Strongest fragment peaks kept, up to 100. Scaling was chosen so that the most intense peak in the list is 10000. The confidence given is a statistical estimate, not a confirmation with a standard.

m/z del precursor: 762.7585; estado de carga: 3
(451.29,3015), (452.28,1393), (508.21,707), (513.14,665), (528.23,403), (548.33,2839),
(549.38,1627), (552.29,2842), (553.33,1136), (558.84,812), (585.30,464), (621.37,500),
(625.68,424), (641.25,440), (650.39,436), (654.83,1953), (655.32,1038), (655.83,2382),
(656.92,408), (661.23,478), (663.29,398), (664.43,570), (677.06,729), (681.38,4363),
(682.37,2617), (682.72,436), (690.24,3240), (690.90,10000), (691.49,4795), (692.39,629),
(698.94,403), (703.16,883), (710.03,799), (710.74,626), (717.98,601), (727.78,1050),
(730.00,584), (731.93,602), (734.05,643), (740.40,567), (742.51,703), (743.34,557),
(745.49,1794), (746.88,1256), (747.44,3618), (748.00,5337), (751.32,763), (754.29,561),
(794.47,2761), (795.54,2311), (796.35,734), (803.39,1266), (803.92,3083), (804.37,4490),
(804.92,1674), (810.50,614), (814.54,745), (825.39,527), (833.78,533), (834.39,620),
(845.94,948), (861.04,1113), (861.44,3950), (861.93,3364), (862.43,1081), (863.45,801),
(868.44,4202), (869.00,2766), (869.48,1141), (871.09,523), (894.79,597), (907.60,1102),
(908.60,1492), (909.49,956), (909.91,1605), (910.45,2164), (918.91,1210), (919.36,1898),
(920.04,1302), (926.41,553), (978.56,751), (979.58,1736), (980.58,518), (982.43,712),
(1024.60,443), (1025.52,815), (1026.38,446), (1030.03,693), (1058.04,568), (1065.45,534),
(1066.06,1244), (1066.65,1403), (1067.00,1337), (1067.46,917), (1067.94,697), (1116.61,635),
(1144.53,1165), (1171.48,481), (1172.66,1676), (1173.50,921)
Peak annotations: [(451.29, "y1"), (552.29, "y2"), (681.38, "y3"), (794.47, "y4"), (907.60, "y5"), (978.56, "y6"), (558.84, "y7++"), (548.33, "b2"), (861.44, "b5"), (1024.60, "b6"), (1171.48, "b7"), (654.83, "b8++"), (690.24, "b9++"), (746.88, "b10++"), (803.92, "b11++"), (868.44, "b12++"), (918.91, "b13++"), (553.33, "y2 isotope")]
Call: [TMTpro]-DQLEAYFHALIETK[TMTpro]
How sure: high
Mass error: -0.7 ppm
Share of listed intensity explained: 28%
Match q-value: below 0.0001
From protein: Putative cytochrome P450 (KY5_6369c, A0A291QIN3)
Stretches of unproven order: D1-Q2, L3-A5

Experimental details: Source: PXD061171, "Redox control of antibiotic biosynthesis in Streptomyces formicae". Sample from Streptomyces formicae. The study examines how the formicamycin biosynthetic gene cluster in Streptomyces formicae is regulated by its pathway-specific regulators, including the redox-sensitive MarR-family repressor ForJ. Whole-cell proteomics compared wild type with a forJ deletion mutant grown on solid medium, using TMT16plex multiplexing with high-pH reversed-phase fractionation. Sample details: material: whole-cell biomass; medium: SFM agar; time: 5 days growth. Cleaved with trypsin. Fragmentation by CID; spectra measured on Orbitrap Eclipse. Fragment masses are of low resolution, good to about 0.5 m/z.